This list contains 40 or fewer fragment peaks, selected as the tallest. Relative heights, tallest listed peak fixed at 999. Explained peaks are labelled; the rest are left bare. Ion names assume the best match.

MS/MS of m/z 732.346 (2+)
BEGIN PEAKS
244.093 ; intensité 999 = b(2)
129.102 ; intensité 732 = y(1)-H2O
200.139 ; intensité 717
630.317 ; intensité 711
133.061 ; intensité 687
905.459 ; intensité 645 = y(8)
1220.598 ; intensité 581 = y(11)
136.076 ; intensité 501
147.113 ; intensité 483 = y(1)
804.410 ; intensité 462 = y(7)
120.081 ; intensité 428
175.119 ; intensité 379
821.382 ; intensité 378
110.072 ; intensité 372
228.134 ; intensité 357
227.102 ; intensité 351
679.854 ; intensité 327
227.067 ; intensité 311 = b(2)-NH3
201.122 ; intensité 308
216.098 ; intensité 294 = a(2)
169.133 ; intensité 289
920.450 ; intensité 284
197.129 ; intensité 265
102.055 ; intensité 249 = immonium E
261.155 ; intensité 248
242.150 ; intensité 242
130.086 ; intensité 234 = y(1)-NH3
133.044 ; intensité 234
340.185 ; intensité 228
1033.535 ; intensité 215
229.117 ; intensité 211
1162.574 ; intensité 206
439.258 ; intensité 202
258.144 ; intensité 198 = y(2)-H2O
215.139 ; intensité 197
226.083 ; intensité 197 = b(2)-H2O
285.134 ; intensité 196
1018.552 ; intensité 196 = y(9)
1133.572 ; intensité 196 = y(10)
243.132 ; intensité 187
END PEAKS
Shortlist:
1. DQSDLTSEQALEK | 0.99
Molecular formula: C59H98N16O27
Cleavages seen: 6 of 12
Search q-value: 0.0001
Observed mass: 1462.677 Da

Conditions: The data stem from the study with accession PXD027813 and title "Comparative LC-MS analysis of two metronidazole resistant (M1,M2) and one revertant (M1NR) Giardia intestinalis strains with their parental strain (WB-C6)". Species sampled: Giardia lamblia ATCC 50803. The peptides result from digestion with trypsin. Tandem mass spectra were obtained on Q Exactive Plus by means of HCD fragmentation.